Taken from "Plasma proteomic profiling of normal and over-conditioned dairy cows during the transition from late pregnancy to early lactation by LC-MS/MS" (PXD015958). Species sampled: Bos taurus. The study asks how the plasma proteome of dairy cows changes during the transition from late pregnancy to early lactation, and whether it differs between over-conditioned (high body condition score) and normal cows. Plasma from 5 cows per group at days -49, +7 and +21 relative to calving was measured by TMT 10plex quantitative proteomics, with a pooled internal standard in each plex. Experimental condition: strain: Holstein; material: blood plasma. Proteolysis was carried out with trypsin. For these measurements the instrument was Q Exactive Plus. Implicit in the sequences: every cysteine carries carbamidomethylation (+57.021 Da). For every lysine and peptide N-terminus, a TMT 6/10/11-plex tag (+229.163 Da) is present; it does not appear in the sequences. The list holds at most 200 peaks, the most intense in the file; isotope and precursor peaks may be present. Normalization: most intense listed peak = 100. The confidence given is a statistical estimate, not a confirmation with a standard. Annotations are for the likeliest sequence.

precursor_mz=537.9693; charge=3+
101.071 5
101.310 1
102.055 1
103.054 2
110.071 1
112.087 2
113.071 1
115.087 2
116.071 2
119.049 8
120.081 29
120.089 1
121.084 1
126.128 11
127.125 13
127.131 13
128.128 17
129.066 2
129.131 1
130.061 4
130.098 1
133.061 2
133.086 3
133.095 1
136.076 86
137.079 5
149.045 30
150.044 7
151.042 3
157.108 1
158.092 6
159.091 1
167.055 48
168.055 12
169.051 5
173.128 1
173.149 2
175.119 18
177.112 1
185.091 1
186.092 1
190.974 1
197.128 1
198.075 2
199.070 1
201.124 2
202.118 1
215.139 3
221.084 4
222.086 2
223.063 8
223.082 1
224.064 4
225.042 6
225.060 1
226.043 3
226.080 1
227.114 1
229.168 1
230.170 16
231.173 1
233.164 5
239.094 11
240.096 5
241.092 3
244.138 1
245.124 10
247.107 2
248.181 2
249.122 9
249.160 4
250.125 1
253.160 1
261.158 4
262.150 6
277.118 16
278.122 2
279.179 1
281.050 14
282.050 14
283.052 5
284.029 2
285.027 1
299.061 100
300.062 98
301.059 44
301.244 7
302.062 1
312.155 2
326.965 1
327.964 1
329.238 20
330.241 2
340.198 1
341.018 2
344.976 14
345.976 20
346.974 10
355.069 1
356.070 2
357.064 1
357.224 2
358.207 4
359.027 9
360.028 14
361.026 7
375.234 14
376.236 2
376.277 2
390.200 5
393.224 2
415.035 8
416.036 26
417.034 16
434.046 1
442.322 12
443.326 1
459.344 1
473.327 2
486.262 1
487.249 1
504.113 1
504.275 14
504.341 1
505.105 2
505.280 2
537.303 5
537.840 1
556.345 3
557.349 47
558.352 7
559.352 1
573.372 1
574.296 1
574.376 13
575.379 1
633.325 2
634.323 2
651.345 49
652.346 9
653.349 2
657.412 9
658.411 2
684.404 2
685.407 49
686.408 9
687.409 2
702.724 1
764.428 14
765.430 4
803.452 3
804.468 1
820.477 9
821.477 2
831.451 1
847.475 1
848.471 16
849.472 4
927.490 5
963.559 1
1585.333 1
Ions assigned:
175.12 y1
262.15 y2
375.23 y3
504.28 y4
651.35 y5
764.43 y6
927.49 y7
329.24 b1
442.32 b2
557.35 b3
685.41 b4
848.47 b5
157.11 y1-H2O
158.09 y1-NH3
244.14 y2-H2O
245.12 y2-NH3
357.22 y3-H2O
358.21 y3-NH3
486.26 y4-H2O
487.25 y4-NH3
634.32 y5-NH3
831.45 b5-NH3
301.24 a1
657.41 a4
820.48 a5
173.13 int. LS-CO
201.12 int. LS
233.16 int. IF-CO
249.12 int. FE-CO
261.16 int. IF
277.12 int. FE
390.20 int. IFE
101.07 imm. Q
102.06 imm. E
112.09 imm. R-NH3
120.08 imm. F
136.08 imm. Y
230.17 whole tag
126.13 reporter
127.13 reporter
127.13 reporter
128.13 reporter
129.13 reporter
121.08 imm. F M+1
137.08 imm. Y M+1
231.17 whole tag M+1
250.13 int. FE-CO M+1
278.12 int. FE M+1
330.24 b1 M+1
376.24 y3 M+1
443.33 b2 M+1
505.28 y4 M+1
558.35 b3 M+1
559.35 b3 M+2
652.35 y5 M+1
653.35 y5 M+2
658.41 a4 M+1
686.41 b4 M+1
687.41 b4 M+2
765.43 y6 M+1
821.48 a5 M+1
849.47 b5 M+1
Ranking:
1. VLDQYIFELSR 0.99
Modifications: only the fixed ones | Formula: C72[13C]4H119N16[15N]O21 | Precursor error: -0.6 ppm | Intensity explained: 48% | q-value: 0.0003 | Observed mass: 1610.886 Da